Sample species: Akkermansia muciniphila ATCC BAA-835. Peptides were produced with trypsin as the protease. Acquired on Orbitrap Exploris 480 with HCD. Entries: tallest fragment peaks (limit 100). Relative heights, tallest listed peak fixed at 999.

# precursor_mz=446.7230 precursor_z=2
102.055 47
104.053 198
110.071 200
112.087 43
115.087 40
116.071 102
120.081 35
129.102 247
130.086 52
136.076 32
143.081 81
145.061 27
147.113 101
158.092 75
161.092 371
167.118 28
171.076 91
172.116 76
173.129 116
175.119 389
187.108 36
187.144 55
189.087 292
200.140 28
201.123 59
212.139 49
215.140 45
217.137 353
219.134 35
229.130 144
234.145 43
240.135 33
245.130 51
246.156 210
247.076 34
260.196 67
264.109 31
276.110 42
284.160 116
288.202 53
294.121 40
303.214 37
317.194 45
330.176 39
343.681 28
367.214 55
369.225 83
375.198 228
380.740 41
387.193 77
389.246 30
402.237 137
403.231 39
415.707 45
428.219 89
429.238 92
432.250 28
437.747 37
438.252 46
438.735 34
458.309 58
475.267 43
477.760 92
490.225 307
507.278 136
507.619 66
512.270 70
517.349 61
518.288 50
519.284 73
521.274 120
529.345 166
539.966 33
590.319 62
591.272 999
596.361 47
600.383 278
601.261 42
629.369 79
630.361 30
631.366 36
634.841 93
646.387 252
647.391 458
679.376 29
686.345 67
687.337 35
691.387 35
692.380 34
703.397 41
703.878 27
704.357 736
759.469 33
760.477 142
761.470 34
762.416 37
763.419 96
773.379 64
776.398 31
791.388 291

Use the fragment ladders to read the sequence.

Precursor neutral mass is 891.431 Da (m/z 446.7230, charge state 2+).

y ions, from the C-terminus, starting at water plus a proton (19.018):
y1 175.119: +156.101 = R
y2 246.156: +71.037 = A
y3 375.198: +129.042 = E
y4 490.225: +115.027 = D
y5 591.272: +101.047 = T
y6 704.357: +113.085 = L/I
y7 791.388: +87.031 = S
Delta (MH+ - last y): 101.05 = T

The peptide that matches is TSLTDEAR, with a calculated mass of 891.430 Da. The ladders do not distinguish L from I.

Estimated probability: 0.99
Matched peaks: E immonium 102.055, R-17 immonium 112.087, y1-17 158.092, a2 161.092, b2-18 171.076, int(SL-28) 173.129, y1 175.119, int(LT-28) 187.144, b2 189.087, int(SL) 201.123, int(LT) 215.140, y2-17 229.130, y2 246.156, b3-18 284.160, y3 375.198, y7-18(2+) 387.193, y4 490.225, y5 591.272, y6-18 686.345, y6-17 687.337, y6 704.357, y7-18 773.379, y7 791.388